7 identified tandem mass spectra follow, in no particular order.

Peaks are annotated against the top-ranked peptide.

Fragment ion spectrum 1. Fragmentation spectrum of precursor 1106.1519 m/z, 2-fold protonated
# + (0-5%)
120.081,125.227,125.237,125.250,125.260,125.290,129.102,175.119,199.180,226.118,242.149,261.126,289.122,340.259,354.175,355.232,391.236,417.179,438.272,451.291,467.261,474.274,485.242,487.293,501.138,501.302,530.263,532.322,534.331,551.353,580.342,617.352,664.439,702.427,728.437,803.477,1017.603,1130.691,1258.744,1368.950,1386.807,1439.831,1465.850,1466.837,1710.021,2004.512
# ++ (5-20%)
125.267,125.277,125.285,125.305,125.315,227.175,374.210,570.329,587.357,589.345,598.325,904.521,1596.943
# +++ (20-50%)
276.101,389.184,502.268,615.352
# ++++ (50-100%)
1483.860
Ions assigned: immonium F at 120.081; y1 at 175.119; a2 at 199.180; int. PQ at 226.118; b2 at 227.175; int. QL at 242.149; int. IM(+15.99) at 261.126; int. M(+15.99)Q at 276.101; int. PQQ at 354.175; int. QLI at 355.232; b3 at 374.210; int. IM(+15.99)Q at 389.184; b4-64 at 438.272; int. IPQQ at 467.261; a4 at 474.274; b4-17 at 485.242; b4 at 502.268; y4 at 532.322; b5-64 at 551.353; int. PQQLL at 580.342; a5 at 587.357; y5 at 589.345; b5-17 at 598.325; b5 at 615.352; b6-64 at 664.439; y6 at 702.427; b6 at 728.437; y7 at 803.477; y8 at 904.521; y9 at 1017.603; y10 at 1130.691; y11 at 1258.744; y12 at 1386.807; y13-18 at 1465.850; y13-17 at 1466.837; y13 at 1483.860; y14 at 1596.943; y15 at 1710.021
Top hit: LIM(+15.99)QLIPQQLLTTLGPLFR - 0.99

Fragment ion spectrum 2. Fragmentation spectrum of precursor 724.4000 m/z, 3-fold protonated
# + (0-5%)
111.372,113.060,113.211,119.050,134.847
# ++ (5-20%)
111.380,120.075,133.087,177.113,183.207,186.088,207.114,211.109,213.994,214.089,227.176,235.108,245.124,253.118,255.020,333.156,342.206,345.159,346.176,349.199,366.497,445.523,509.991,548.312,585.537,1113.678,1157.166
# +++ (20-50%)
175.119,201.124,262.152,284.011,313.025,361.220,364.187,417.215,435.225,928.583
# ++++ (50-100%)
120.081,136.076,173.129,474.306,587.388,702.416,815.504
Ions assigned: immonium F at 120.081; immonium Y at 136.076; a2 at 173.129; y1 at 175.119; int. GQ at 186.088; b2 at 201.124; int. YA-28 at 207.114; int. IL at 227.176; int. YA at 235.108; y2-17 at 245.124; y2 at 262.152; int. FGQ at 333.156; int. ILD at 342.206; b3-18 at 346.176; y3 at 361.220; b3 at 364.187; b4-18 at 417.215; b4 at 435.225; y4 at 474.306; b5 at 548.312; y5 at 587.388; y6 at 702.416; y7 at 815.504; y8 at 928.583; y10 at 1113.678
Top hit: SLYAIFSQ(+0.98)FGQILDILVSR - 0.90; else SLYAIFSQFGQILDILVSR with an M+1 precursor - 0.05

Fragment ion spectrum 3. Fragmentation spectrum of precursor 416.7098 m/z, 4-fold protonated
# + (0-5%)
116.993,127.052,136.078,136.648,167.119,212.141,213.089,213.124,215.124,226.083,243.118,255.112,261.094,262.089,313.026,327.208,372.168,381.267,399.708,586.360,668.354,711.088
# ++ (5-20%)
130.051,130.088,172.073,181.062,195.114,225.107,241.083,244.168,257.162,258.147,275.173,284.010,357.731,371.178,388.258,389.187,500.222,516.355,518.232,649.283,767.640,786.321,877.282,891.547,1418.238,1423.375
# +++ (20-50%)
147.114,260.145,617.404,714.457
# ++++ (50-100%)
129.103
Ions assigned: y1-18 at 129.103; y1-17 at 130.088; y1 at 147.114; int. NG at 172.073; b2-17 at 243.118; y2-18 at 257.162; y2-17 at 258.147; b2 at 260.145; int. ME at 261.094; int. NM(+15.99) at 262.089; y2 at 275.173; int. PTK at 327.208; y6^2+ at 357.731; b3-18 at 371.178; y3 at 388.258; b3 at 389.187; b4-18 at 500.222; y4 at 516.355; b4 at 518.232; y5 at 617.404; y6 at 714.457; b7-17 at 786.321
Top hit: KMEENGNM(+15.99)PTKLQK - 0.99

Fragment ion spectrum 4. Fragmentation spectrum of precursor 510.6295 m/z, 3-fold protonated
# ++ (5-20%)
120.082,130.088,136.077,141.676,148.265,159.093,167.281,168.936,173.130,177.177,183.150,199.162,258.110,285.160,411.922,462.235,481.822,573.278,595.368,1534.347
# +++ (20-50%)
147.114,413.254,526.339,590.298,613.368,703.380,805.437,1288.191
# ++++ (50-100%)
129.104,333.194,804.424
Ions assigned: y1-18 at 129.104; y1-17 at 130.088; y1 at 147.114; immonium W at 159.093; int. QE at 258.110; y2 at 333.194; b4 at 413.254; y3 at 462.235; b5 at 526.339; y4-17 at 573.278; y4 at 590.298; b6-18 at 595.368; b6 at 613.368; y5 at 703.380; y6 at 804.424
Top hit: KQGVISLTLQEWK - 0.99

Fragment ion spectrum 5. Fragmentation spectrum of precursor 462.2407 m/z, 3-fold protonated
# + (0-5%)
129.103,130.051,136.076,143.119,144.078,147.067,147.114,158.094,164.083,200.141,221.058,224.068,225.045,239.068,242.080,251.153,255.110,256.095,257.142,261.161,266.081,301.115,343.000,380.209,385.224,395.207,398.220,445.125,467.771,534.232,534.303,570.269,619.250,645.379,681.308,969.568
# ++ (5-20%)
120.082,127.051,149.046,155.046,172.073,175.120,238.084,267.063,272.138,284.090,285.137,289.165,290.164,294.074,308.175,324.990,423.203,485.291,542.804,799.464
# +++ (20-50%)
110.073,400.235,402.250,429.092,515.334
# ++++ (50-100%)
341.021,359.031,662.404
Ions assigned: immonium H at 110.073; immonium F at 120.082; a2 at 144.078; b2-17 at 155.046; y1-17 at 158.094; b2 at 172.073; y1 at 175.120; int. IH at 251.153; int. HF-28 at 257.142; int. FL at 261.161; y2-17 at 272.138; b3-17 at 284.090; int. HF at 285.137; y2 at 289.165; b3 at 301.115; int. GIH at 308.175; y3-17 at 385.224; int. IHF at 398.220; y6^2+ at 400.235; y3 at 402.250; int. N(+0.98)GIH at 423.203; y8^2+ at 485.291; y4 at 515.334; y9^2+ at 542.804; y5-17 at 645.379; y5 at 662.404; y6 at 799.464; y8 at 969.568
Top hit: NGEN(+0.98)GIHFLLNR - 0.99

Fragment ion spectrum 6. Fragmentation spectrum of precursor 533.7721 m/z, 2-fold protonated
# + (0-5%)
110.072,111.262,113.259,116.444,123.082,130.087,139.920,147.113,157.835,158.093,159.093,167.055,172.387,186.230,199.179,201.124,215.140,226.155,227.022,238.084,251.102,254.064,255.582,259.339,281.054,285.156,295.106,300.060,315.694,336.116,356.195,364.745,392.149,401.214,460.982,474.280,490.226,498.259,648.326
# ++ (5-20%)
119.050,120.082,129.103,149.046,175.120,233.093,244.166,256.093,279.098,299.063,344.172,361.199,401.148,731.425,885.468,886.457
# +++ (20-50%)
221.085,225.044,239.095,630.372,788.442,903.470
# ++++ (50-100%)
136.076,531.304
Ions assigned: immonium Y at 136.076; y1-17 at 158.093; immonium W at 159.093; y1 at 175.120; int. TV at 201.124; a2 at 251.102; b2 at 279.098; y5^2+ at 315.694; b3 at 336.116; y2-17 at 344.172; y2 at 361.199; y3 at 474.280; y4 at 531.304; y5 at 630.372; y6 at 731.425; y7 at 788.442; y8-18 at 885.468; y8-17 at 886.457; y8 at 903.470
Top hit: YN(+0.98)GTVGLWR - 0.99

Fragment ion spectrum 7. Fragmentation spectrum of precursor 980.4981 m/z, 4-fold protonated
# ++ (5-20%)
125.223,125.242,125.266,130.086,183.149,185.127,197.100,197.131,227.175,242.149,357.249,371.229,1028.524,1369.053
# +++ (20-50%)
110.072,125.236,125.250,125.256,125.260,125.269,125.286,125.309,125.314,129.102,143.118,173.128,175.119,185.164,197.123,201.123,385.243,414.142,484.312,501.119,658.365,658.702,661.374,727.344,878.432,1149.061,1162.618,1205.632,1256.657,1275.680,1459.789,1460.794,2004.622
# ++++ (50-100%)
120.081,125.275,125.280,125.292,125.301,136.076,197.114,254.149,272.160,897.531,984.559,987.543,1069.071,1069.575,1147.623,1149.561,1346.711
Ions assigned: immonium Y at 136.076; y1 at 175.119; int. LAG at 242.149; b3-18 at 254.149; b3 at 272.160; a4 at 357.249; int. LASV at 371.229; b4 at 385.243; b5 at 484.312; y19^3+ at 658.702; y8 at 897.531; y9 at 984.559; y19^2+ at 987.543; y20^2+ at 1069.071; y20^2+ isotope at 1069.575; y10 at 1147.623; y23^2+ at 1205.632; y11 at 1275.680; y12 at 1346.711; y13 at 1459.789; y13 isotope at 1460.794
Top hit: ASLLVSNQNGNM(+15.99)YTSSVYGSLASVLAQYSPQQLAGKR - 0.90

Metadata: Sample source (organism): Homo sapiens. Proteins were digested with trypsin. Frag. method: HCD.